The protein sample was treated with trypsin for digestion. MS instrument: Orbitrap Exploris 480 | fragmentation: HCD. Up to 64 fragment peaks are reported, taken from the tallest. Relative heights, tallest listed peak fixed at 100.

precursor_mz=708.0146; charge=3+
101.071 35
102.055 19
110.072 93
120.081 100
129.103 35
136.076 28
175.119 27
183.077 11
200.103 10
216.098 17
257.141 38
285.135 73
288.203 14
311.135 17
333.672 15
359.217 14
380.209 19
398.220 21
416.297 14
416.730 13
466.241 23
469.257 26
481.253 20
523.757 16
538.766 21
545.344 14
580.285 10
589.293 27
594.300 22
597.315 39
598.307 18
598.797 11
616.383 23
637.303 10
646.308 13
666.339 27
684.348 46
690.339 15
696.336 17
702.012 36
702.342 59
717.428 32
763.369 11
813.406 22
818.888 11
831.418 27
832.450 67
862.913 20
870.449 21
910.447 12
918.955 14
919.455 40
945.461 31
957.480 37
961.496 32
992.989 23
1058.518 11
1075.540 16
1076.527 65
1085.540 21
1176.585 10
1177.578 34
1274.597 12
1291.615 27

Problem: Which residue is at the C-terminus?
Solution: It is arginine (R).

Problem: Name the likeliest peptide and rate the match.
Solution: HFLAQSFNTN(deam)EDTAEKLR
Probability correct: 99%

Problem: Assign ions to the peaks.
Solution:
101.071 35 Imm-Q
102.055 19 Imm-E
110.072 93 Imm-H
120.081 100 Imm-F
129.103 35 ?
136.076 28 ?
175.119 27 y1
183.077 11 ?
200.103 10 internal-AQ
216.098 17 internal-QS
257.141 38 a2
285.135 73 b2
288.203 14 y2
311.135 17 ?
333.672 15 b6-H2O++
359.217 14 y6++
380.209 19 b3-H2O
398.220 21 b3
416.297 14 y3
416.730 13 y7++
466.241 23 ?
469.257 26 b4
481.253 20 y8++
523.757 16 b9++
538.766 21 y9++
545.344 14 y4
580.285 10 b5-NH3
589.293 27 y10++
594.300 22 ?
597.315 39 b5
598.307 18 ?
598.797 11 ?
616.383 23 y5
637.303 10 y11-H2O++
646.308 13 y11++
666.339 27 b6-H2O
684.348 46 b6
690.339 15 ?
696.336 17 ?
702.012 36 precursor-H2O+++
702.342 59 precursor-NH3+++
717.428 32 y6
763.369 11 y13++
813.406 22 b7-H2O
818.888 11 y14-NH3++
831.418 27 b7
832.450 67 y7
862.913 20 y15++
870.449 21 ?
910.447 12 y16-H2O++
918.955 14 ?
919.455 40 y16++
945.461 31 b8
957.480 37 ?
961.496 32 y8
992.989 23 y17++
1058.518 11 y9-H2O
1075.540 16 ?
1076.527 65 y9
1085.540 21 ?
1176.585 10 ?
1177.578 34 y10
1274.597 12 y11-NH3
1291.615 27 y11

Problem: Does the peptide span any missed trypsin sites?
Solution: 1 left uncut: after K16.

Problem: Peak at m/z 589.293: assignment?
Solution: The ion y10++ accounts for m/z 589.293: the last 10 residues (TNEDTAEKLR), charge 2+.

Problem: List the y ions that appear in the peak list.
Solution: y1, y2, y3, y4, y5, y6, y7, y8, y9, y10, y11, y13, y15, y16 and y17.

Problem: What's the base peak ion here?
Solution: m/z 120.081 is identified as Imm-F, representing the immonium ion of phenylalanine.